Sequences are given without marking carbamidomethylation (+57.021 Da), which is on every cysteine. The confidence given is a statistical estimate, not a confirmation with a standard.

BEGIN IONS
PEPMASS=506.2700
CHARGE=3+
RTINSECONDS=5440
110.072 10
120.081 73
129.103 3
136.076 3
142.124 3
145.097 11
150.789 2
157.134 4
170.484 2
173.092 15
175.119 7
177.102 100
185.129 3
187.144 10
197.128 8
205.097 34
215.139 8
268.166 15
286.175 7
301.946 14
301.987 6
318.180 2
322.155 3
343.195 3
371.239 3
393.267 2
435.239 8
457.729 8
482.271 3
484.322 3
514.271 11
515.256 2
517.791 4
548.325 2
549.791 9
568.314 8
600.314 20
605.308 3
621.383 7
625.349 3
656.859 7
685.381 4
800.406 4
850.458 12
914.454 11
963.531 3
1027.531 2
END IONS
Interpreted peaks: y1 +R 175.119, y2 +M(+15.99) 322.155, y3 +L 435.239, y4 +L 548.325, y5 +H 685.381, y5^2 343.195, y6 +D 800.406, y7 +N 914.454, y7^2 457.729, y8 +L 1027.531, y8^2 514.271, y9^2 +A 549.791, y10^2 +T 600.314, y11^2 +L 656.859, b2 +GF 205.097, b3 +L 318.180, y3-CH4SO 371.239, y4-CH4SO 484.322, y5-CH4SO 621.383, y7-CH4SO 850.458, y8-CH4SO 963.531, y8-CH4SO^2 482.271, y9-CH4SO^2 517.791, y10-CH4SO^2 568.314, a2 177.102, int TA-CO 145.097, int AL-CO 157.134, int TA 173.092, int AL 185.129, int LT-CO 187.144, int LT-H2O 197.128, int LT 215.139, int LTA-H2O 268.166, int LTA 286.175, imm. H 110.072, imm. F 120.081
Peptide matches: {"GFLTALNDHLLM(+15.99)R": "99%"}
Modifications: oxidation on M12; Precursor mass error: +0.9 ppm; Intensity explained: 91%; Cleavages seen: 11 of 12; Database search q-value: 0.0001; Observed mass: 1515.788 Da; Residues the ladder does not order: G1-F2

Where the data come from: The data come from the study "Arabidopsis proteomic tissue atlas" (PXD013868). Biological source: Arabidopsis thaliana. Enzyme: trypsin. Instrument: Q Exactive HF (fragmentation by HCD).